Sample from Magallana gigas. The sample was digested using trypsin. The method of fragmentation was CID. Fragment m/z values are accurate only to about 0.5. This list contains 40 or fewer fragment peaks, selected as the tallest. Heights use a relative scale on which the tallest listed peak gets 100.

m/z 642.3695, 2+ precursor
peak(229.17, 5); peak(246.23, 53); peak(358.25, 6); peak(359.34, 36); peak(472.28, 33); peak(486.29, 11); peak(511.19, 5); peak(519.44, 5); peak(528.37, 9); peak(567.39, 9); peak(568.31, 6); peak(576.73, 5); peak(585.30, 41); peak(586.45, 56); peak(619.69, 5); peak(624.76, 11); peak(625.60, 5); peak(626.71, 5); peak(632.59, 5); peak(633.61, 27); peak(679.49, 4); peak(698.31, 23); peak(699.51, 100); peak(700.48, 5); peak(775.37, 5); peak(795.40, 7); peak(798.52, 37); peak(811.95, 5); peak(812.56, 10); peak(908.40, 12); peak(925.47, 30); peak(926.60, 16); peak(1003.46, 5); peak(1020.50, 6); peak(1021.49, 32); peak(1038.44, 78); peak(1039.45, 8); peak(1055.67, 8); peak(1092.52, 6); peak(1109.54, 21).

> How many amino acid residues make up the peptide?
Its length is 11 residues.

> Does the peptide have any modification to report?
Modifications to report: none.

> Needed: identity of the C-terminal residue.
Arginine (R)

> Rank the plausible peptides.
IDEQVLNILAR, 99%

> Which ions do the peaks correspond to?
699.51 → y6+
1038.44 → b9+
586.45 → y5+
246.23 → y2+
585.30 → b5+
798.52 → y7+
359.34 → y3+
472.28 → y4+
1021.49 → b9-NH3+
925.47 → b8+
633.61 → precursor-H2O++
698.31 → b6+
1109.54 → b10+
908.40 → b8-NH3+
486.29 → b4+
812.56 → b7+
528.37 → y9++
567.39 → b5-H2O+
1055.67 → y9+
1039.45 → b9+ isotope
795.40 → b7-NH3+
1020.50 → b9-H2O+
1092.52 → b10-NH3+
358.25 → b3+
519.44 → y9-H2O++
700.48 → y6+ isotope

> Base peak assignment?
That peak, m/z 699.51, is y6+: the last 6 residues (LNILAR), charge 1+.